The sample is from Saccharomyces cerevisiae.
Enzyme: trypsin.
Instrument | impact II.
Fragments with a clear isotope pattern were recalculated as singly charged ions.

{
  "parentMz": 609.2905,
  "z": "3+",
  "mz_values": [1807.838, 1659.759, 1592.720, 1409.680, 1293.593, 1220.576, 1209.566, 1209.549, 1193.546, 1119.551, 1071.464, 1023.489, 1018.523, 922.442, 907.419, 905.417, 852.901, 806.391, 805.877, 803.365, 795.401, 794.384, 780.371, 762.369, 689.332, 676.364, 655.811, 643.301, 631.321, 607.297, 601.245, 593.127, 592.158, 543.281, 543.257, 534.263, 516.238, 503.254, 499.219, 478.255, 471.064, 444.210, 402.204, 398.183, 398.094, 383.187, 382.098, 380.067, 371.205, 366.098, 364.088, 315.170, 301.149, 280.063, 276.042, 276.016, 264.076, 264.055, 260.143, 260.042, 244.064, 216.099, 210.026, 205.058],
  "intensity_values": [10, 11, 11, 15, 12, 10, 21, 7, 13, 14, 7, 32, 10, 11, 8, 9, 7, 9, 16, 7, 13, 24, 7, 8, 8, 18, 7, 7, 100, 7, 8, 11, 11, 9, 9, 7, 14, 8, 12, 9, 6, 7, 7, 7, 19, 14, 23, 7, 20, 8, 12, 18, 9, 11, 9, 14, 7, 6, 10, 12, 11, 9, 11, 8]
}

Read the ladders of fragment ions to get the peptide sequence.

The precursor at m/z 609.2905, charge 3+, has a neutral mass of 1824.850 Da.

y series read C-terminus first; origin at water plus a proton (19.018):
y ion 371.205: +352.187 = unidentified residues
y ion 534.263: +163.058 = Y
y ion 631.321: +97.058 = P
y ion 794.384: +163.063 = Y
y ion 922.442: +128.058 = Q
y ion 1023.489: +101.047 = T
y ion 1209.566: +186.077 = W
y ion 1409.680: +200.114 = a gap (could be L/I + S, or T + V, in either order)
Between the last y ion and the whole peptide (MH+): 416.18 = unidentified residues

b ions, from the N-terminus, starting at a proton (1.007):
b2 216.099: +215.092 = a gap (could be N + T, or Q + S, in either order)
b ion 516.238: +300.139 = a gap (could be H + Y, or N + W, in either order)
b ion 803.365: +287.127 = a gap (could be M + R, or T + W, in either order)
b ion 1592.720: +789.355 = unidentified residues
Beyond the last b ion, up to the whole peptide (MH+, less water): 215.13 = a gap (could be K + S, in either order)

Given the precursor mass, the b ion at 216.099 and the y ion at 1409.680 break bonds that are 201.09 apart: a gap (could be N + S, in either order)
Given the precursor mass, the b ion at 516.238 and the y ion at 1409.680 break bonds that are 99.05 apart: V
Given the precursor mass, the b ion at 516.238 and the y ion at 1209.566 break bonds that are 101.06 apart: T
Given the precursor mass, the b ion at 1592.720 and the y ion at 371.205 break bonds that are 137.06 apart: H

Sequence with mass gaps: (215.092 Da)(201.09 Da)VTWTQYPYH(215.13 Da).

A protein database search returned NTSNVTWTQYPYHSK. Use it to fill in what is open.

NT weighs 215.091, for the gap of 215.092.
SN weighs 201.075, for the gap of 201.09.
SK weighs 215.127, for the gap of 215.13.
Calculated mass 1824.843 Da; observed 1824.850 Da.

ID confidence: confident, 99%
Labelled peaks: 216.099 [b2], 301.149 [int(SNV)], 371.205 [y3], 398.183 [int(PYH)], 499.219 [b5-17], 516.238 [b5], 534.263 [y4], 631.321 [y5], 655.811 [y10^2], 762.369 [y12^2], 794.384 [y6], 803.365 [b7], 805.877 [y13^2], 905.417 [y7-17], 922.442 [y7], 1023.489 [y8], 1209.566 [y9], 1293.593 [y10-17], 1409.680 [y11], 1592.720 [b13]